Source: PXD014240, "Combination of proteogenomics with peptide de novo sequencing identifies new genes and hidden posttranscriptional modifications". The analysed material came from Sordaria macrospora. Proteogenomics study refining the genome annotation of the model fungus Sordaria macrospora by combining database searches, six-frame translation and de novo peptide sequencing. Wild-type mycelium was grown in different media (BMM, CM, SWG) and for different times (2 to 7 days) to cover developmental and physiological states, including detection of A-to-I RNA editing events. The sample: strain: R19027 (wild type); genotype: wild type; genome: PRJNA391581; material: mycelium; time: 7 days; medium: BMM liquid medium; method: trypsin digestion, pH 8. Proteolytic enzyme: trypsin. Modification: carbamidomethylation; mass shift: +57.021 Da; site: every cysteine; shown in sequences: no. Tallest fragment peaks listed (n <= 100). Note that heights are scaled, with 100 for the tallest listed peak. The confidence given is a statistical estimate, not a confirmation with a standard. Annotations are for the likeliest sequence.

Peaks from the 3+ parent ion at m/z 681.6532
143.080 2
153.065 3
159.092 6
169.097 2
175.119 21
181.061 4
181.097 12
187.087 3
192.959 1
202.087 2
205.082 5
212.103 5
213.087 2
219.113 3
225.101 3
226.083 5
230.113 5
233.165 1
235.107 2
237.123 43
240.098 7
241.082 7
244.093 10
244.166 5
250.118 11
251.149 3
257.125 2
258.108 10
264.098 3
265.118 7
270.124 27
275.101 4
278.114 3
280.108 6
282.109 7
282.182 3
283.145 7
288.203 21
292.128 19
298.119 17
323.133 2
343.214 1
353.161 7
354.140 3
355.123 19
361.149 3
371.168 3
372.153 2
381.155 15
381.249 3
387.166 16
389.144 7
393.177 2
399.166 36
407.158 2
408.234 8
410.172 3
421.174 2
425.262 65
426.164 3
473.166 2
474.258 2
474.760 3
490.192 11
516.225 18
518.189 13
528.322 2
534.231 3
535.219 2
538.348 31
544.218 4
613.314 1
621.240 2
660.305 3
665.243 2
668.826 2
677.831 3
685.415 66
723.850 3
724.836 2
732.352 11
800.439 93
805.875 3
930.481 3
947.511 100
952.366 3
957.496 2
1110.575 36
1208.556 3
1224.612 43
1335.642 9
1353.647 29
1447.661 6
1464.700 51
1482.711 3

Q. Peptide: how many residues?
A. The peptide is 15 residues long.

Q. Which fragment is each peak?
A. 175.119 y1+ +R, 288.203 y2+ +L, 425.262 y3+ +H, 538.348 y4+ +I, 685.415 y5+ +F, 343.214 y5++, 800.439 y6+ +D, 947.511 y7+ +F, 474.258 y7++, 1110.575 y8+ +Y, 1224.612 y9+ +N, 1353.647 y10+ +E, 298.119 b2+ +[-17.0265]-QW, 399.166 b3+ +T, 408.234 y3-NH3+, 930.481 y7-NH3+, 1335.642 y10-H2O+, 668.826 y10-NH3++, 1464.700 y11-NH3+, 732.352 y11-H2O++, 280.108 b2-H2O+, 381.155 b3-H2O+, 544.218 b4-H2O+, 270.124 a2+, 371.168 a3+, 226.083 int EN-H2O, 230.113 int QE-CO, 237.123 int TY-CO, 240.098 int QE-H2O, 244.093 int EN, 250.118 int NY-CO, 251.149 int IH, 258.108 int QE, 265.118 int TY, 278.114 int NY, 292.128 int YQ, 354.140 int QEN-H2O, 372.153 int QEN, 389.144 int ENY-H2O, 393.177 int TYQ, 407.158 int ENY, 410.172 int FDF, 421.174 int YQE, 426.164 int YFD, 159.092 imm. W

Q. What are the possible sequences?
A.
1. [-17.0265]-QWTYQENYFDFIHLR | very strong

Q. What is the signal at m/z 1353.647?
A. What appears at m/z 1353.647 is y10+, namely the last 10 residues (ENYFDFIHLR), charge 1+.

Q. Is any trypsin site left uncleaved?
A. It has none.

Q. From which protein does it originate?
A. S-adenosyl-L-methionine-dependent methyltransferase (SMACR_09155, A0A8S8ZG61), residues 188 to 202.

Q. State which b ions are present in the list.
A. b2 and b3.